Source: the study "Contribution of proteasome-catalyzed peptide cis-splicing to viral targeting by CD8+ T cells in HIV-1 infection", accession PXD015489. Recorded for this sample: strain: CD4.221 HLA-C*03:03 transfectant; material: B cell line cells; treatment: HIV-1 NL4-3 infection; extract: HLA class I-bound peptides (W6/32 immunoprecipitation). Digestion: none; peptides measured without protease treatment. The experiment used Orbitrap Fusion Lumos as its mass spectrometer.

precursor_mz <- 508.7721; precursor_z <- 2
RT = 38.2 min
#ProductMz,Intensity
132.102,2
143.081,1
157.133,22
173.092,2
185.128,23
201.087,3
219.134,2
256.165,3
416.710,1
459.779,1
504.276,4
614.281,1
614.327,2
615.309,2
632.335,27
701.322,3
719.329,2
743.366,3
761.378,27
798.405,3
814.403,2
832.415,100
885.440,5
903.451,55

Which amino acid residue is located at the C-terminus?
That is leucine or isoleucine (L/I).

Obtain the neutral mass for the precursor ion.
In daltons, 1015.530, from (m/z − 1.00728) × 2.

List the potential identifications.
{"LAAEQRESL": "confident"}

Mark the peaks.
832.415 = y7 | 903.451 = y8 | 632.335 = y5 | 761.378 = y6 | 185.128 = b2 | 157.133 = a2 | 885.440 = b8 | 504.276 = y4 | 743.366 = y6-H2O | 201.087 = AE internal | 256.165 = b3 | 798.405 = b7 | 132.102 = y1 | 814.403 = y7-H2O | 615.309 = y5-NH3 | 219.134 = y2 | 173.092 = AE-CO internal | 614.327 = y5-H2O | 416.710 = y7++ | 143.081 = AA internal

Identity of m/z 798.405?
It is b7 at m/z 798.405: the first 7 residues (LAAEQRE), charge 1+.